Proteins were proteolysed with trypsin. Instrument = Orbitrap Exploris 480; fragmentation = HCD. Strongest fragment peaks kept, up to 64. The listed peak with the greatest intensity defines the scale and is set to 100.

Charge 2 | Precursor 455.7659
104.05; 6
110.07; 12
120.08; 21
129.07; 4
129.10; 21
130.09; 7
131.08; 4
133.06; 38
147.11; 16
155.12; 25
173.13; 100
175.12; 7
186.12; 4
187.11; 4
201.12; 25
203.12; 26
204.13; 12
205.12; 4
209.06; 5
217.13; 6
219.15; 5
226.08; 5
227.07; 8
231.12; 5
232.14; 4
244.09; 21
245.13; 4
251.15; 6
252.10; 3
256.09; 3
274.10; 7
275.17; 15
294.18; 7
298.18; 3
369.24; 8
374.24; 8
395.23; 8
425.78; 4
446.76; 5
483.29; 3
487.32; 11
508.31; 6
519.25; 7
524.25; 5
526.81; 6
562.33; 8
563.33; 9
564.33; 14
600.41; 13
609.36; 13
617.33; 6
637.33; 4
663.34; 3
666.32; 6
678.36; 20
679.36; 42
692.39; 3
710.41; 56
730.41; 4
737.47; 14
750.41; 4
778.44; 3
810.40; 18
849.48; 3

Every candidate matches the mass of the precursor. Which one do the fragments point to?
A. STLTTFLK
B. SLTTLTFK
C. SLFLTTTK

The peptide is SLTTLTFK (B).

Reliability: 99%
Annotated peaks: 147.11 (y1), 294.18 (y2), 395.23 (y3), 508.31 (y4), 609.36 (y5), 710.41 (y6), 201.12 (b2), 129.10 (y1-18), 130.09 (y1-17), 692.39 (y6-18), 173.13 (a2), 446.76 (p-18^2+), 120.08 (immonium F)
Likely interfering peptide: DQASDIHILVAGK, charge 3, m/z 456.25; its peaks: 204.13 (y2), 244.09 (b2), 275.17 (y3), 374.24 (y4), 487.32 (y5), 600.41 (y6), 737.47 (y7)